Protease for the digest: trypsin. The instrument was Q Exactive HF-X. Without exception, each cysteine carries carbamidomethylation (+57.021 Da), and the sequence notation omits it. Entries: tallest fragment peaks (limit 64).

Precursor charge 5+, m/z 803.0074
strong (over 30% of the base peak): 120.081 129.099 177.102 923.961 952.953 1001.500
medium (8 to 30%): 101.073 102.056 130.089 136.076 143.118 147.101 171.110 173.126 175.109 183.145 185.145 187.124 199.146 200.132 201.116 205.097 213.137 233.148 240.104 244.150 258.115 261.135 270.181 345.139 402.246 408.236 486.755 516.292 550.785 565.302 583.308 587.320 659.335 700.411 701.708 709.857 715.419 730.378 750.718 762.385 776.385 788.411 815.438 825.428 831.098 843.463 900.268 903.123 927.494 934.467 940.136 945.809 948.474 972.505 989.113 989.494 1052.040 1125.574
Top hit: GFPIKEDFLEQSEQLFGAKPMSLTGMKGEDLANINR
Probability correct: 0.99
Molecular formula: C177H280N46O56S2
Calculated mass: 4009.9918 Da
Share of listed intensity explained: 46%
Bond coverage: 17 of 35
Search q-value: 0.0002
Residues the ladder does not order: G1-F2, P3-F8, L9-E10, S12-E13, G17-K19, P20-L23, G25-M26, G28-E29, L31-A32, I34-R36
Fragment annotation:
102.06 imm E
120.08 imm F
177.10 a2
205.10 b2
345.14 internal EQS
402.25 y3
516.29 y4
565.30 y10^2+
583.31 internal PIKED
659.34 y12^2+
700.41 y6
709.86 y13^2+
730.38 internal PIKEDF
750.72 y21^3+
788.41 y22^3+
815.44 y7
831.10 y23^3+
903.12 y25^3+
923.96 y17^2+
934.47 b8
945.81 y26^3+
1001.50 y9
1052.04 y20^2+
1125.57 y21^2+